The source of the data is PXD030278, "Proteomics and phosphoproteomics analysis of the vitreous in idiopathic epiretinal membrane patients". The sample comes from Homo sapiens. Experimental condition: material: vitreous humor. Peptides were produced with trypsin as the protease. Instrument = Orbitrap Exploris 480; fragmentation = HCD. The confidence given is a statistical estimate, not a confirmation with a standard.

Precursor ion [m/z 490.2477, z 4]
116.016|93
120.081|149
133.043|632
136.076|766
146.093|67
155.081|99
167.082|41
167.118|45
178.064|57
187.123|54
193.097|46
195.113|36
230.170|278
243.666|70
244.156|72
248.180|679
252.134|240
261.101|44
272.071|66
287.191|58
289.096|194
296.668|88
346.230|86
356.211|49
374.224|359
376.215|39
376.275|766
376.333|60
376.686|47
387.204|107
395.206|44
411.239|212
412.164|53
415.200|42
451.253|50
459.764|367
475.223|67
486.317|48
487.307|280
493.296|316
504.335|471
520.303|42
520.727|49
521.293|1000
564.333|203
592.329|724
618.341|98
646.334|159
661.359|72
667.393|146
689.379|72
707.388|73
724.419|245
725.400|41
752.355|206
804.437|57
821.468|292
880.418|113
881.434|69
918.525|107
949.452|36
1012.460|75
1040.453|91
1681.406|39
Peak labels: 521.293 b3; 136.076 imm Y; 376.275 y1; 592.329 b4; 133.043 imm C(cam); 504.335 y2; 459.764 y6^2+; 374.224 b2; 493.296 a3; 821.468 y5; 487.307 y2-NH3; 230.170 intact tag; 724.419 y4; 252.134 int(PPG); 411.239 y5^2+; 752.355 b5; 564.333 a4; 289.096 int(C[+57.0215]Q); 120.081 imm F; 667.393 y3; 880.418 b6; 918.525 y6; 155.081 int(PG); 1040.453 b7; 346.230 a2; 1012.460 a7; 707.388 y4-NH3; 244.156 y2-NH3^2+; 287.191 b1; 804.437 y5-NH3; 412.164 int(C[+57.0215]PPG); 451.253 y6-NH3^2+; 356.211 b2-H2O; 167.118 int(PP-CO); 261.101 int(C[+57.0215]Q-CO); 415.200 int(PPGY); 195.113 int(PP)
Shortlist:
1) [+229.1629]-GSFAC[+57.0215]QC[+57.0215]PPGYQK[+229.1629] (99%)
Modifications: a TMT 6/10/11-plex tag on the N-terminus, carbamidomethylation on C5, carbamidomethylation on C7 and a TMT 6/10/11-plex tag on K13; Formula: C80[13C]8H134N20[15N]2O24S2; Error: +1.3 ppm; Bonds covered: 12 of 12; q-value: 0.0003; From protein: EGF-containing fibulin-like extracellular matrix protein 1 (EFEMP1, Q12805); Stretches of unproven order: none